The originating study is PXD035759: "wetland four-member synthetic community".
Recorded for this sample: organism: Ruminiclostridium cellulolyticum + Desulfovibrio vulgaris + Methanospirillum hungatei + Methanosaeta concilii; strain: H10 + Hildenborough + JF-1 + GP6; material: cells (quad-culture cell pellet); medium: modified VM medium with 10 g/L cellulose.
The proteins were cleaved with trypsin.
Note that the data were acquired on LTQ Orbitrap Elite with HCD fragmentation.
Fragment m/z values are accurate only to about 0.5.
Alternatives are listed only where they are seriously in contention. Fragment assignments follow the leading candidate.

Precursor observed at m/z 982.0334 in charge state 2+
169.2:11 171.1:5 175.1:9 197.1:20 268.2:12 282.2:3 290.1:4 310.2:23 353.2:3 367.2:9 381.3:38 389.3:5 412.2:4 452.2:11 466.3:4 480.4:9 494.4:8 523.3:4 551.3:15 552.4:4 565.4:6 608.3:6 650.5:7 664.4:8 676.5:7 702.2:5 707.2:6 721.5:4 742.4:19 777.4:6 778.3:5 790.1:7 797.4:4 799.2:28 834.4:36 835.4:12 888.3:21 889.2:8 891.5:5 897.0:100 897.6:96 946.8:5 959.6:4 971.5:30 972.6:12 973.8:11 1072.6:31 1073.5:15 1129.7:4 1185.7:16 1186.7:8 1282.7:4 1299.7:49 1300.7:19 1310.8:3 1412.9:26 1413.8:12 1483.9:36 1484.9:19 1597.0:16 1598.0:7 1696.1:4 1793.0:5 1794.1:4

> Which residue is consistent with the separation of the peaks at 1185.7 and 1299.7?
A gap of 114.0 fits asparagine (N), residue mass 114.0.

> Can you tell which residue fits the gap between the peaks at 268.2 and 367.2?
The observed gap, 99.0, agrees with the residue mass of valine (V), 99.1.

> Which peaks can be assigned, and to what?
- b2, 171.1
- y1, 175.1
- b3, 268.2
- y2, 290.1
- b4, 367.2
- y3, 389.3
- a5, 452.2
- b5, 480.4
- a6, 523.3
- b6, 551.3
- b6 13C, 552.4
- b11^2, 565.4
- y12^2, 650.5
- b7, 664.4
- y6, 676.5
- y13^2, 707.2
- y14^2, 742.4
- y7, 777.4
- y15-18^2, 790.1
- y15^2, 799.2
- y8, 834.4
- y8 13C, 835.4
- y17-18^2, 888.3
- b9, 891.5
- y17^2, 897.0
- y18^2, 946.8
- y9, 971.5
- y9 13C, 972.6
- y10, 1072.6
- y10 13C, 1073.5
- b11, 1129.7
- y11, 1185.7
- y12-17, 1282.7
- y12, 1299.7
- y12 13C, 1300.7
- y13, 1412.9
- y13 13C, 1413.8
- y14, 1483.9
- y14 13C, 1484.9
- y15, 1597.0
- y15 13C, 1598.0
- y16, 1696.1
- y17, 1793.0
- y17 13C, 1794.1

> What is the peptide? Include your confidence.
AVPVIAINLTHGTGTEVDR [99%]